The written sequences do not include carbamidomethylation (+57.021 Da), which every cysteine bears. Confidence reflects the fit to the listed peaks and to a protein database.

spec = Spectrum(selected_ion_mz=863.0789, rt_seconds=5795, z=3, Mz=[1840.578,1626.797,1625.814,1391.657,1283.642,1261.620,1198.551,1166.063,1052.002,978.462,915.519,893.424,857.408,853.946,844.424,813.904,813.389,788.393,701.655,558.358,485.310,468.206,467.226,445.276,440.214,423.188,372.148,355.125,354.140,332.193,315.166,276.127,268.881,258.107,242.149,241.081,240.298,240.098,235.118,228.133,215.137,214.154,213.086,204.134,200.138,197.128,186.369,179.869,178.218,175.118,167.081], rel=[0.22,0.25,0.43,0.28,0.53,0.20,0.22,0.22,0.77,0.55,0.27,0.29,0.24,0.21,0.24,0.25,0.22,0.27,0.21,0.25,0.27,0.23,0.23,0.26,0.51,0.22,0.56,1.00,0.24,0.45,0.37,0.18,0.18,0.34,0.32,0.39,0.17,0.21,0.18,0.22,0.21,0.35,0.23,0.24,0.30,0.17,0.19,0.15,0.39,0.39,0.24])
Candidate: QENIFGICPHMTEDNKDLIQGK
Reliability: secure, 99%
Elemental formula: C110H175N31O37S2 | Share of listed intensity explained: 59% | Bond coverage: 12 of 21 | Neutral mass: 2586.215 Da | Peptide ends: one end was not made by the enzyme
Assigned peaks:
y2	204.134
y3	332.193
y4	445.276
y5	558.358
y8	915.519
y12	1391.657
y14	1625.814
y14^2+	813.389
y15^2+	893.424
y17^2+	978.462
y18^2+	1052.002
b2	258.107
b3	372.148
y3-NH3	315.166
b2-H2O	240.098
b2-NH3	241.081
b3-H2O	354.140
b3-NH3	355.125
b4-H2O	467.226
b4-NH3	468.206
precursor-NH3^3+	857.408
int. NI-CO	200.138
int. IQ-CO	214.154
int. NI	228.133
int. PH	235.118
int. IQ	242.149

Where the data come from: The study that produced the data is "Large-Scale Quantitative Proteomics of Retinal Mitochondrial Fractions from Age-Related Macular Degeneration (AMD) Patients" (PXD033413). Organism: Homo sapiens. Peptides were produced with trypsin as the protease. Run on Orbitrap Fusion Lumos.